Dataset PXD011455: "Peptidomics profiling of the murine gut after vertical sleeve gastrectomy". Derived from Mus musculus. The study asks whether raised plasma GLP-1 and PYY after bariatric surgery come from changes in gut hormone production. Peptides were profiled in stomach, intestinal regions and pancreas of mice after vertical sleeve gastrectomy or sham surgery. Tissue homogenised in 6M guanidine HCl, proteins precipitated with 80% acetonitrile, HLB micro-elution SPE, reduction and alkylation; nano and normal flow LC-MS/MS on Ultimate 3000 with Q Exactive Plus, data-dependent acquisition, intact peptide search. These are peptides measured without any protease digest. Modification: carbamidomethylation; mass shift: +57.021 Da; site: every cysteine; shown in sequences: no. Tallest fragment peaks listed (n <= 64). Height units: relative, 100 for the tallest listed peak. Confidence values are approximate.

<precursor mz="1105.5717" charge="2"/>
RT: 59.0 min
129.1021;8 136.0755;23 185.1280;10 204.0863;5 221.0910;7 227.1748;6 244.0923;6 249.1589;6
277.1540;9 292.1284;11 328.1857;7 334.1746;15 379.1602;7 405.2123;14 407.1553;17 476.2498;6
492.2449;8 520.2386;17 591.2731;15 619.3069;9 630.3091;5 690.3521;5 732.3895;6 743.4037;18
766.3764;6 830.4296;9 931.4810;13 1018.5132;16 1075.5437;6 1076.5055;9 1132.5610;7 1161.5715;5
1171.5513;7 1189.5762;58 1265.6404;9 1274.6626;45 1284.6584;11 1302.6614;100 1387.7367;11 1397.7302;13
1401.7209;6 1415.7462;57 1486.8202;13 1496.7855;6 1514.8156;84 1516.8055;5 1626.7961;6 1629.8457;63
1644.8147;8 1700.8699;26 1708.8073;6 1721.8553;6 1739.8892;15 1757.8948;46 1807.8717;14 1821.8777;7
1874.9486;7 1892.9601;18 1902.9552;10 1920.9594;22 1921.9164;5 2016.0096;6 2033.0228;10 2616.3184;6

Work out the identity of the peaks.
b2 at 227.1748, b7 at 743.4037, b8 at 830.4296, b9 at 931.4810, b10 at 1018.5132, b11 at 1075.5437, b12 at 1132.5610, b13 at 1189.5762, b14 at 1302.6614, b15 at 1415.7462, b16 at 1514.8156, b17 at 1629.8457, b18 at 1700.8699, b19 at 1757.8948, b20 at 1920.9594, y5-H2O at 492.2449, b14-H2O at 1284.6584, b15-H2O at 1397.7302, b19-H2O at 1739.8892, b20-H2O at 1902.9552, a14 at 1274.6626, a16 at 1486.8202, a20 at 1892.9601, int(LA) at 185.1280, int(GY) at 221.0910, int(DAG) at 244.0923, int(YL-CO) at 249.1589, int(YL) at 277.1540, int(AGY) at 292.1284, int(LVD) at 328.1857, int(GYL) at 334.1746, int(AGYL) at 405.2123, int(DAGY) at 407.1553, imm Y at 136.0755

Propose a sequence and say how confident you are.
LLSDRSASTSGGGILVDAGYLAS
Estimated confidence: 99%
Runners-up: n/a

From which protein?
Carbonyl reductase [NADPH] 2 (Cbr2, P08074), residues 222 to 244.

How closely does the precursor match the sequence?
Theoretical m/z = 1105.5686, thus error = +2.8 ppm.

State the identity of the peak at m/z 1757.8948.
The m/z 1757.8948 peak is b19, meaning the first 19 residues (LLSDRSASTSGGGILVDAG), charge 1+.